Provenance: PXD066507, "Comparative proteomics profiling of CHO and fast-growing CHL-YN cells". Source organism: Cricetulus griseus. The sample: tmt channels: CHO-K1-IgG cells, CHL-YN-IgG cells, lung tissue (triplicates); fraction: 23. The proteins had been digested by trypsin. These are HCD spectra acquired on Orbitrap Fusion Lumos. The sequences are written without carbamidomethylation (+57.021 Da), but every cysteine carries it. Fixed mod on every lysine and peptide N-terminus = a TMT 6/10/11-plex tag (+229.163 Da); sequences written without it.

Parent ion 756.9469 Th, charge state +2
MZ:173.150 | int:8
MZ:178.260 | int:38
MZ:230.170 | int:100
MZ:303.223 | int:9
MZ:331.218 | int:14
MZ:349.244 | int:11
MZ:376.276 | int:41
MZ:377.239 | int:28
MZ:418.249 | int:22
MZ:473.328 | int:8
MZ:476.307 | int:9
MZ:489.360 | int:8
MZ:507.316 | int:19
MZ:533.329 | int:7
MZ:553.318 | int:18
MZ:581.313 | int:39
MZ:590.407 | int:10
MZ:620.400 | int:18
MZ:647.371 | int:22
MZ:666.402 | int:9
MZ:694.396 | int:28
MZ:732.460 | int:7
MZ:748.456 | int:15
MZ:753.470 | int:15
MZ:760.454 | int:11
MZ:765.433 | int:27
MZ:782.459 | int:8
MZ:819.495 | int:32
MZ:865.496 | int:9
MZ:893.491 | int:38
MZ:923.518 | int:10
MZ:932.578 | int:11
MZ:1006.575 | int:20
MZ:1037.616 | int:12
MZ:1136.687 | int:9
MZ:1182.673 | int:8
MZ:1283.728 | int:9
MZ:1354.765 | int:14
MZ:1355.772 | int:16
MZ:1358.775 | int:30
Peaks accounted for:
  230.170 cleaved tag
  303.223 a1
  331.218 b1
  376.276 y1
  418.249 b2
  507.316 y2
  553.318 a3
  581.313 b3
  620.400 y3
  666.402 a4
  694.396 b4
  748.456 y4
  765.433 b5
  819.495 y5
  865.496 a6
  893.491 b6
  932.578 y6
  1006.575 b7
  1182.673 y8
Possible sequences:
1. TSYIAQLMK [0.99]
Molecular formula: C63[13C]8H119N13[15N]2O18S
Calculated mass: 1511.8787 Da
Backbone bonds with an ion: 8 of 8
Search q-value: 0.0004
From protein: Nucleolar protein 1 (Nop2, G3GUM9)
Taxon: Cricetulus griseus
Neutral mass: 1511.879 Da